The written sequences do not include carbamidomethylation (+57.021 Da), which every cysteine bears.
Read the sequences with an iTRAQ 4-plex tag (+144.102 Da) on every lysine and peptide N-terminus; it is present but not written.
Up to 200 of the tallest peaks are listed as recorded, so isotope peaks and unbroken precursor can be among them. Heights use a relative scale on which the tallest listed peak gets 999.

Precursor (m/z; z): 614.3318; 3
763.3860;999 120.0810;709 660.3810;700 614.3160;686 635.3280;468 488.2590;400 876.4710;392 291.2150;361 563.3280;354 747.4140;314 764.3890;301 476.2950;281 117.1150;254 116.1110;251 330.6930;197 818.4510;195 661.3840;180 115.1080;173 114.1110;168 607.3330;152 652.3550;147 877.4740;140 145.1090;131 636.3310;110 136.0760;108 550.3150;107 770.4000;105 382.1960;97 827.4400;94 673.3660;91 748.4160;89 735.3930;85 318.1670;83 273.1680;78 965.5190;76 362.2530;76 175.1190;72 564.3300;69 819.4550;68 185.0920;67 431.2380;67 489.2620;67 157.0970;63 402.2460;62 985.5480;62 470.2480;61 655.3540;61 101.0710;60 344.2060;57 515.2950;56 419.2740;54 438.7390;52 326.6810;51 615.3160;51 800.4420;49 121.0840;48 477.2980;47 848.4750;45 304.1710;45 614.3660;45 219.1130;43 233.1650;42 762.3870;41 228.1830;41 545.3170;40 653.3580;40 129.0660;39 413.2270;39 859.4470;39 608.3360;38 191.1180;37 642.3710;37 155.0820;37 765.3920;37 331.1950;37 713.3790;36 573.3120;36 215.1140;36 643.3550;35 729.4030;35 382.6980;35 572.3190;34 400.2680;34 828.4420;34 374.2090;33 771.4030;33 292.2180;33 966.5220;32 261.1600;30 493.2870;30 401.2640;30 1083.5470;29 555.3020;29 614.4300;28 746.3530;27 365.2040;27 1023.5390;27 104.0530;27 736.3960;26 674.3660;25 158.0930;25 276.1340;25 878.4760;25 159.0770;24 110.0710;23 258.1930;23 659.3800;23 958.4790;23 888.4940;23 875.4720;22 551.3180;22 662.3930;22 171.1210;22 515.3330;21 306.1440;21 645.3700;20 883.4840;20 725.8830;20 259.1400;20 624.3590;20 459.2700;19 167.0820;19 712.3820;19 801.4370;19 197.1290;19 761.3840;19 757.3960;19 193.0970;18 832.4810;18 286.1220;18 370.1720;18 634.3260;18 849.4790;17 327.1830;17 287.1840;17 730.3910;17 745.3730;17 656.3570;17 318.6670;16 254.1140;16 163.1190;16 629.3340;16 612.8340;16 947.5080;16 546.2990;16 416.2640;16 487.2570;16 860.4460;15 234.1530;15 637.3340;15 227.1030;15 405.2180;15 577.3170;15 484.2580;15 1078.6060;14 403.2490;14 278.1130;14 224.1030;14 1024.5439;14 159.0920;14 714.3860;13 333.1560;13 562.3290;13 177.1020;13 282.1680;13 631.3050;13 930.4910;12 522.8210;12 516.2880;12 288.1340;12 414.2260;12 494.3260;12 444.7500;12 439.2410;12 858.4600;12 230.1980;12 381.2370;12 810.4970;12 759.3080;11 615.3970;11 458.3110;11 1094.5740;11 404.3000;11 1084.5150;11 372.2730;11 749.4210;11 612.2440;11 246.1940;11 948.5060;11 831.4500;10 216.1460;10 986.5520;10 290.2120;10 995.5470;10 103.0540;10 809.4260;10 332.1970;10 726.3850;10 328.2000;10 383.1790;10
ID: QASGFQLFASPSGQK
Match probability: 99%
Mods: only the fixed ones
Monoisotopic mass: 1839.9723 Da
Mass error: +0.7 ppm
Bonds covered: 14 of 14
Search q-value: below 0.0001
Protein's organism: Mus musculus
Measured neutral mass: 1839.974 Da
Residues the ladder does not order: none
Peak annotations:
mz,ion
101.0710,imm. Q
114.1110,reporter
115.1080,reporter
116.1110,reporter
117.1150,reporter
120.0810,imm. F
121.0840,imm. F isotope
145.1090,whole tag
157.0970,int. SP-CO
159.0770,int. AS
167.0820,int. SP-H2O
185.0920,int. SP
191.1180,int. FA-CO
219.1130,int. FA
233.1650,int. LF-CO
261.1600,int. LF
273.1680,b1
276.1340,int. FQ
282.1680,y4++
288.1340,int. FAS-H2O
291.2150,y1
292.2180,y1 isotope
306.1440,int. FAS
330.6930,y5++
331.1950,y5++ isotope
332.1970,int. LFA
333.1560,int. GFQ
344.2060,b2
365.2040,y6-H2O++
370.1720,int. PSGQ
374.2090,y6++
401.2640,y2-H2O
402.2460,y2-NH3
403.2490,y2-NH3 isotope
413.2270,b3-H2O
419.2740,y2
431.2380,b3
459.2700,y3-NH3
470.2480,b4-H2O
476.2950,y3
477.2980,y3 isotope
488.2590,b4
489.2620,b4 isotope
545.3170,y4-H2O
546.2990,y4-NH3
563.3280,y4
564.3300,y4 isotope
607.3330,a5
608.3360,a5 isotope
635.3280,b5
636.3310,b5 isotope
637.3340,b5 2nd isotope
642.3710,y5-H2O
643.3550,y5-NH3
660.3810,y5
661.3840,y5 isotope
662.3930,y5 2nd isotope
729.4030,y6-H2O
730.3910,y6-NH3
735.3930,a6
736.3960,a6 isotope
745.3730,b6-H2O
746.3530,b6-NH3
747.4140,y6
748.4160,y6 isotope
749.4210,y6 2nd isotope
763.3860,b6
764.3890,b6 isotope
765.3920,b6 2nd isotope
800.4420,y7-H2O
818.4510,y7
819.4550,y7 isotope
848.4750,a7
849.4790,a7 isotope
858.4600,b7-H2O
859.4470,b7-NH3
860.4460,b7-NH3 isotope
876.4710,b7
877.4740,b7 isotope
878.4760,b7 2nd isotope
947.5080,y8-H2O
948.5060,y8-H2O isotope
965.5190,y8
966.5220,y8 isotope
995.5470,a8
1023.5390,b8
1024.5439,b8 isotope
1078.6060,y9
1094.5740,b9

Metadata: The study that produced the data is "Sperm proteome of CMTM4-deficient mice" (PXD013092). Taxon: Mus musculus. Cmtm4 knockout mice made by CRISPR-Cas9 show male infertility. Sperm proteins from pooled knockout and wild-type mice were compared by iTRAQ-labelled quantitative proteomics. Experimental condition: material: sperm; itraq mix: Cmtm4 knockout and wild type. Proteins were subjected to digestion with trypsin. The mass spectrometer used for acquisition was Q Exactive.